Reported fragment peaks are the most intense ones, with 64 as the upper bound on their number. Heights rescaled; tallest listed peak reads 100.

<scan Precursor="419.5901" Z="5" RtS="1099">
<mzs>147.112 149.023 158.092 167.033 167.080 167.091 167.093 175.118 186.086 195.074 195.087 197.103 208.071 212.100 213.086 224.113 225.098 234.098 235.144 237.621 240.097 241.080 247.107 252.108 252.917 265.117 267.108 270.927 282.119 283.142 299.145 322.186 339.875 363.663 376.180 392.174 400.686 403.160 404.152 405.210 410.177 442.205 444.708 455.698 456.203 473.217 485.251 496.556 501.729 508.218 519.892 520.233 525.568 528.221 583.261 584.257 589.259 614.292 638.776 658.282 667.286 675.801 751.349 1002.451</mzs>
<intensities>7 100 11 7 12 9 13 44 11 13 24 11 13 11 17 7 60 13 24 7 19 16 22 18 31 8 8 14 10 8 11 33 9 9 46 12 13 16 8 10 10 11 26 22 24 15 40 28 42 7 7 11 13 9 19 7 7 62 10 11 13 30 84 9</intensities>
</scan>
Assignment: QEYVSHGQYGGHHEYFR (confident)
Mods: none
Molecular formula: C94H124N28O28
Precursor error: +0.1 ppm
Backbone bonds with an ion: 12 of 16
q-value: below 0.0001
Organism: Phaeodactylum tricornutum
Observed mass: 2092.914 Da
Labelled peaks: y1-NH3 158.092, int. HG-CO 167.093, y1 175.118, int. GQ 186.086, int. HG 195.087, int. SH-CO 197.103, int. SH 225.098, b2-H2O 240.097, b2-NH3 241.080, int. GGH 252.108, int. HE 267.108, int. SHG 282.119, y2 322.186, b6-H2O++ 363.663, y5++ 376.180, b7-H2O++ 392.174, b3-H2O 403.160, int. SHGQ 410.177, y6++ 444.708, b8-H2O++ 456.203, y7++ 473.217, y3 485.251, y12+++ 496.556, y8++ 501.729, b4 520.233, y13+++ 525.568, y9++ 583.261, b5-H2O 589.259, y4 614.292, y10-NH3++ 638.776, y11-NH3++ 667.286, y11++ 675.801, y5 751.349, y8 1002.451

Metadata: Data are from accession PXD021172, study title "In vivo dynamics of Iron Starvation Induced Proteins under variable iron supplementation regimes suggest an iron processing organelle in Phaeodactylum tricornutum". Sample: Phaeodactylum tricornutum. Proteolysis was carried out with trypsin. Acquisition was done on Q Exactive Plus.